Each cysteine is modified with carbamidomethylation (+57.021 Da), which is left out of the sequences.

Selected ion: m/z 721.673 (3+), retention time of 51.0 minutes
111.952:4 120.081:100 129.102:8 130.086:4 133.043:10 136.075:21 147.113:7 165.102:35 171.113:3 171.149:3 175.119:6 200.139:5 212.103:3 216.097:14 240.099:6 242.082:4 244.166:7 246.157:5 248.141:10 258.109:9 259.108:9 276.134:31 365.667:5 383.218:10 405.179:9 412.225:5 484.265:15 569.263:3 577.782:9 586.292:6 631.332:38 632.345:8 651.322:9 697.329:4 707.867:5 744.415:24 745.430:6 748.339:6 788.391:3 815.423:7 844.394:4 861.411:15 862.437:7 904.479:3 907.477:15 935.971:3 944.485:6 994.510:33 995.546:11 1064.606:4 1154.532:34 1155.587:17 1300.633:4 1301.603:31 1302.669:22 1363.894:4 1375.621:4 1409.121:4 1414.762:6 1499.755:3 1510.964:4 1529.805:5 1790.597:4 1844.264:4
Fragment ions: y1 at 175.119 | y2 at 246.157 | y3 at 383.218 | y4 at 484.265 | y5 at 631.332 | y6 at 744.415 | y7 at 907.477 | y8 at 994.510 | y9 at 1154.532 | y9^2 at 577.782 | y10 at 1301.603 | b2 at 276.134 | b3 at 405.179 | b6 at 748.339 | b7 at 861.411 | y9-NH3^2 at 569.263 | b2-NH3 at 259.108 | b7-NH3 at 844.394 | a2 at 248.141 | internal TN at 216.097 | internal QE-H2O at 240.099 | internal QE at 258.109 | imm. F at 120.081 | imm. C(cam) at 133.043 | imm. Y at 136.075
Sequence: FQEQTNIFCSYIFTHAR at M+1 - 90%
Molecular formula: C98H140N26O28S; Share of listed intensity explained: 65%; Bond coverage: 13 of 16; From protein: Guanylate-binding protein 6 (GBP6, Q6ZN66); Protein's organism: Homo sapiens; Precursor neutral mass: 2161.997 Da (M+1 peak)

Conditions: organism=Homo sapiens. Digestion: trypsin. Fragmentation by HCD.